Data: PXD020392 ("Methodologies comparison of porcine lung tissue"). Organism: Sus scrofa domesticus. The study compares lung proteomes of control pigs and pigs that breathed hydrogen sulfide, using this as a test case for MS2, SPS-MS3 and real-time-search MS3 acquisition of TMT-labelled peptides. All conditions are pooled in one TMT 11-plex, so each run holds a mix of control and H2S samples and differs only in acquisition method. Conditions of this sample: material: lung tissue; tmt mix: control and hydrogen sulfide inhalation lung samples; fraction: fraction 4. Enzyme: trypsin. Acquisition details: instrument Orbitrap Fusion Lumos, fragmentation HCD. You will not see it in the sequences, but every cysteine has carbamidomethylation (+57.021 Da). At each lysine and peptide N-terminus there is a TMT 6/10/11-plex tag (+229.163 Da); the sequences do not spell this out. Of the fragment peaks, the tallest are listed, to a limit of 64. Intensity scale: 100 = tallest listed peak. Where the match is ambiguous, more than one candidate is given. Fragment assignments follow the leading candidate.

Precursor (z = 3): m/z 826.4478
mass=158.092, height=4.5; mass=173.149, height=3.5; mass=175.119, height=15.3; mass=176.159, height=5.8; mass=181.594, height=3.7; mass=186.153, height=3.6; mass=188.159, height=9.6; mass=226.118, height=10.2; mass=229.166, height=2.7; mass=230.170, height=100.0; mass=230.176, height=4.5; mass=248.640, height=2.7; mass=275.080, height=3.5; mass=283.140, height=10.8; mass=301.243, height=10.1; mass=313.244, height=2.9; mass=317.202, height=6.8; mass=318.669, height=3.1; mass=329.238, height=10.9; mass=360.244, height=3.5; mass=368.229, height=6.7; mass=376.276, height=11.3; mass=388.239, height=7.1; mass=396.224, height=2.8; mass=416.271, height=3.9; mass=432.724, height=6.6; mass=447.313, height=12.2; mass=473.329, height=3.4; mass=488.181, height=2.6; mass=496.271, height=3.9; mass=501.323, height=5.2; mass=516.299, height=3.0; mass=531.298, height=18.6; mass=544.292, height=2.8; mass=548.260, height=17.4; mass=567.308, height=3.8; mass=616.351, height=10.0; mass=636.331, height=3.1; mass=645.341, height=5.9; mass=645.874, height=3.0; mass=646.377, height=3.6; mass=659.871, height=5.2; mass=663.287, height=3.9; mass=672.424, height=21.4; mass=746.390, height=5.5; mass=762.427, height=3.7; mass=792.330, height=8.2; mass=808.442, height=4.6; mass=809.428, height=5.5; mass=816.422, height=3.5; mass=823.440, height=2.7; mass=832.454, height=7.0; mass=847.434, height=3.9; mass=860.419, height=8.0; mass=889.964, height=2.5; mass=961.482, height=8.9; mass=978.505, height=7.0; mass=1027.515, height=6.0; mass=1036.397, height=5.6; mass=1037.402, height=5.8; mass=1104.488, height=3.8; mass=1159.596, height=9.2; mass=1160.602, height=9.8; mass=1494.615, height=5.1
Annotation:
230.170	tag ion
301.243	a1
329.238	b1
376.276	y1
416.271	b2
447.313	y2
488.181	int. PTEC
531.298	b3
645.341	b4
659.871	b8++
672.424	y4
746.390	b5
823.440	b11++
832.454	y5
847.434	b6
961.482	b7
1159.596	y8
1160.602	y8 isotope
Rank 1: VSDNTTNKPTECPQAK (almost certain, 99%)
Elemental formula: C96[13C]12H180N25[15N]3O35S | Monoisotopic mass: 2476.3200 Da | Share of listed intensity explained: 50% | Cleavages seen: 12 of 15 | Neutral mass: 2476.322 Da | Order taken from the database: P9-E11, P13-Q14
Probably co-isolated: SALDEDEDCGGVR, charge 2, m/z 826.38; its peaks: y1 175.119, b2 388.239, b3 501.323, y5 548.260, b4 616.351, y6 663.287, y7 792.330, b6 860.419, y9 1036.397, b8 1104.488